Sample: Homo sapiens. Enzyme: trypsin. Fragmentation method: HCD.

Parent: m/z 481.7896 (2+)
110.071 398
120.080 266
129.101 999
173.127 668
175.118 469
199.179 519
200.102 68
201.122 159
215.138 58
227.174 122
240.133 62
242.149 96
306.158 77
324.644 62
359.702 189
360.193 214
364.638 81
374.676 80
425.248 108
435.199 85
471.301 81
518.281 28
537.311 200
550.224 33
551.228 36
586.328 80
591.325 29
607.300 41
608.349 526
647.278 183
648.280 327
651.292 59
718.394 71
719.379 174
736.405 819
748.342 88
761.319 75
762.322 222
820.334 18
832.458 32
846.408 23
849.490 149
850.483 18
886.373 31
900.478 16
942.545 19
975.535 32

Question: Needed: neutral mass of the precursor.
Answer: The calculation (m/z − 1.00728) × 2 returns 961.565 Da.

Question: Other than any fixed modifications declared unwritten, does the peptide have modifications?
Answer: The answer is no.

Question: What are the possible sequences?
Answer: LLQASFKR [0.99]

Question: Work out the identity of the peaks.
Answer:
mz,ion
120.080,immonium F
175.118,y1
199.179,a2
200.102,int QA
227.174,b2
242.149,int LQ
359.702,y6-18^2
360.193,y6-17^2
425.248,y7^2
537.311,y4
591.325,y5-17
608.349,y5
718.394,y6-18
719.379,y6-17
736.405,y6
832.458,y7-17
849.490,y7

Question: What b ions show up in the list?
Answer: b2.

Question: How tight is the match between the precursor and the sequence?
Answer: Error in ppm: -6.5 (calculated m/z 481.7927).

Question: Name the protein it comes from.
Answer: Microtubule-associated protein RP/EB family member 2 (MAPRE2, Q15555), residues 120 to 127.

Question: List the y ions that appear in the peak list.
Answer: y1, y4, y5, y6 and y7.